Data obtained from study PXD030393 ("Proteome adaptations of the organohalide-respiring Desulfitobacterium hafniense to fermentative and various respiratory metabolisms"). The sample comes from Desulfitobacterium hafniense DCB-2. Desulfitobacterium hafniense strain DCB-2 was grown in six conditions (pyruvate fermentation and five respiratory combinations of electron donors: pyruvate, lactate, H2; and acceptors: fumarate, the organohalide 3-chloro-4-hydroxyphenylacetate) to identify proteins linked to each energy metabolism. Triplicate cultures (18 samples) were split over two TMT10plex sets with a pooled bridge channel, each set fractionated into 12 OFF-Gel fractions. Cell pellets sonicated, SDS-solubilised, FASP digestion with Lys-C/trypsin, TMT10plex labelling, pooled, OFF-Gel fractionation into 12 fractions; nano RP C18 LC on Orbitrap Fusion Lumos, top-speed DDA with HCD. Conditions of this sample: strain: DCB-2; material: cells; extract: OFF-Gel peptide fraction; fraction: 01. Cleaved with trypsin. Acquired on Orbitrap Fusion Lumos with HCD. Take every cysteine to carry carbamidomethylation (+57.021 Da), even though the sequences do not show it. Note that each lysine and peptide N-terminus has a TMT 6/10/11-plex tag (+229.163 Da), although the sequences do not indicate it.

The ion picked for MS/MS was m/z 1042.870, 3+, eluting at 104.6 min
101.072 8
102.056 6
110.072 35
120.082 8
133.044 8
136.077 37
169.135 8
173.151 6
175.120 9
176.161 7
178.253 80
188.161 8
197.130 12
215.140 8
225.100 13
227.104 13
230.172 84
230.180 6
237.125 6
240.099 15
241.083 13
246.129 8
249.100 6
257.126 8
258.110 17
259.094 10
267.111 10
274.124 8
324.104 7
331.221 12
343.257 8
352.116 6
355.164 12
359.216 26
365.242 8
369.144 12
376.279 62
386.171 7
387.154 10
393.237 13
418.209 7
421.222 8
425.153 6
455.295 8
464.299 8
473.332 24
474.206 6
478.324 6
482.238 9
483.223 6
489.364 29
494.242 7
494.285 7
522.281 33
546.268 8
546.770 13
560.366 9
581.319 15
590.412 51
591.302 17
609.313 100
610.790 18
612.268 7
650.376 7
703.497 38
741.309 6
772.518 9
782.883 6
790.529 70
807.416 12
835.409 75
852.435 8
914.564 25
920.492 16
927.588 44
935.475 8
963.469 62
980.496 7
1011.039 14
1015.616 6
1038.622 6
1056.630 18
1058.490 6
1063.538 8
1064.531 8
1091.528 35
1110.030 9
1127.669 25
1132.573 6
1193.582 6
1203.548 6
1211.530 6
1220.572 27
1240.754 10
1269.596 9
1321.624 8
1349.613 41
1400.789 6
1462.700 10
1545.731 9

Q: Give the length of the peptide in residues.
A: Peptide length = 22 residues.

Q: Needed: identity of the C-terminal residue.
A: Lysine, symbol K.

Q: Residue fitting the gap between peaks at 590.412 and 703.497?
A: Between the peaks lies a gap of 113.085, matching leucine or isoleucine (L/I), for which the residue mass is 113.084.

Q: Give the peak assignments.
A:
m/z 376.279: y1 +K
m/z 489.364: y2 +L
m/z 590.412: y3 +T
m/z 703.497: y4 +L
m/z 790.529: y5 +S
m/z 927.588: y6 +H
m/z 464.299: y6++
m/z 1056.630: y7 +E
m/z 1127.669: y8 +A
m/z 1240.754: y9 +L
m/z 1400.789: y10 +C
m/z 359.216: b1 +E
m/z 522.281: b2 +Y
m/z 609.313: b3 +S
m/z 835.409: b5 +PE
m/z 963.469: b6 +Q
m/z 1091.528: b7 +Q
m/z 1220.572: b8 +E
m/z 1349.613: b9 +E
m/z 1462.700: b10 +L
m/z 772.518: y5-H2O
m/z 455.295: y6-H2O++
m/z 1038.622: y7-H2O
m/z 591.302: b3-H2O
m/z 1203.548: b8-NH3
m/z 1545.731: b11-H2O
m/z 331.221: a1
m/z 494.285: a2
m/z 581.319: a3
m/z 807.416: a5
m/z 935.475: a6
m/z 1063.538: a7
m/z 1321.624: a9
m/z 197.130: int. LT-H2O
m/z 215.140: int. LT
m/z 225.100: int. HS
m/z 227.104: int. PE
m/z 240.099: int. EQ-H2O
m/z 241.083: int. EE-H2O
m/z 246.129: int. CL-CO
m/z 249.100: int. EH-H2O
m/z 257.126: int. QQ
m/z 258.110: int. EQ
m/z 259.094: int. EE
m/z 267.111: int. EH
m/z 274.124: int. CL
m/z 324.104: int. YC
m/z 355.164: int. PEQ
m/z 369.144: int. QEE-H2O
m/z 386.171: int. EQQ
m/z 387.154: int. QEE
m/z 425.153: int. TYC
m/z 474.206: int. CLAE
m/z 483.223: int. PEQQ
m/z 612.268: int. PEQQE
m/z 741.309: int. PEQQEE
m/z 101.072: imm. Q
m/z 102.056: imm. E
m/z 110.072: imm. H
m/z 133.044: imm. C(cam)
m/z 136.077: imm. Y
m/z 230.172: tag ion

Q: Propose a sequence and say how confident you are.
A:
1. EYSPEQQEELTYCLAEHSLTLK - very high, 99%

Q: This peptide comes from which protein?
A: Probable septum site-determining protein MinC (minC, B8FUT2), residues 57 to 78.